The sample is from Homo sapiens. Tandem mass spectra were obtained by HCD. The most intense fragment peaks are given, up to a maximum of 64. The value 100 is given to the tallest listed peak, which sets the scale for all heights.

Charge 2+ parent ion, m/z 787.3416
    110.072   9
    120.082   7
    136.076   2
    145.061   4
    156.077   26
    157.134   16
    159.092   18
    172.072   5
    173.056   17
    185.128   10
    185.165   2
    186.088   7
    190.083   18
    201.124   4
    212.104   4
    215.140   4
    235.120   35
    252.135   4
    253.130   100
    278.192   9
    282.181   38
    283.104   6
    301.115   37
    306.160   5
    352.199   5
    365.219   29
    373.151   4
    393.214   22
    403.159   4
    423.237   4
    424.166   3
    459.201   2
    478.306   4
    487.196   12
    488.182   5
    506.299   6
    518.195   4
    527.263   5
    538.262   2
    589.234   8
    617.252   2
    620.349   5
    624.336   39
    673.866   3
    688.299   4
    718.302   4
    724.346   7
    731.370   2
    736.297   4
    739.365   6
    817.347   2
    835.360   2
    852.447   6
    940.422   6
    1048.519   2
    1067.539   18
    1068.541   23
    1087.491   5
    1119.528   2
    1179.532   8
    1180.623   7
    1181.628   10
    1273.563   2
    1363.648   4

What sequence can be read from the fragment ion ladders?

Given a precursor m/z of 787.3416 and a charge of 2+, the neutral mass equals 1572.669 Da.

The y series is read from the C-terminus and starts from water plus a proton (19.018):
y1 156.077: +137.059 = H
y2 253.130: +97.053 = P
y3 352.199: +99.069 = V
y4 423.237: +71.038 = A
y5 538.262: +115.025 = D
y6 724.346: +186.084 = W
y8 940.422: +216.076 = perhaps D + T, or E + S (order unknown)
y9 1087.491: +147.069 = F
y10 1273.563: +186.072 = W
Remainder from the last y ion to MH+: 300.11 = perhaps H + Y, or N + W (order unknown)

Here is the b series, read from the N-terminus and starting from a proton (1.007):
b2 173.056: +172.049 = perhaps D + G (order unknown)
b3 301.115: +128.059 = Q
b4 487.196: +186.081 = W

That gives [172.049 Da]QWF[216.076 Da]WDAVPH; these steps do not settle the rest.

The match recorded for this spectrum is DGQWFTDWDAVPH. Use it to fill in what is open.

- DG: calculated 172.048, observed 172.049
- TD: calculated 216.075, observed 216.076
The peptide's calculated mass is 1572.663 Da.

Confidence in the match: almost certain
Marked peaks: immonium H 110.07, immonium F 120.08, a2+ 145.06, y1+ 156.08, immonium W 159.09, b2+ 173.06, y2-H2O+ 235.12, y2+ 253.13, b3-H2O+ 283.10, b3+ 301.12, y3+ 352.20, int. WDA 373.15, y4+ 423.24, a4+ 459.20, b4+ 487.20, int. DWDA 488.18, y5+ 538.26, y6+ 724.35, y8+ 940.42, y9+ 1087.49, y10+ 1273.56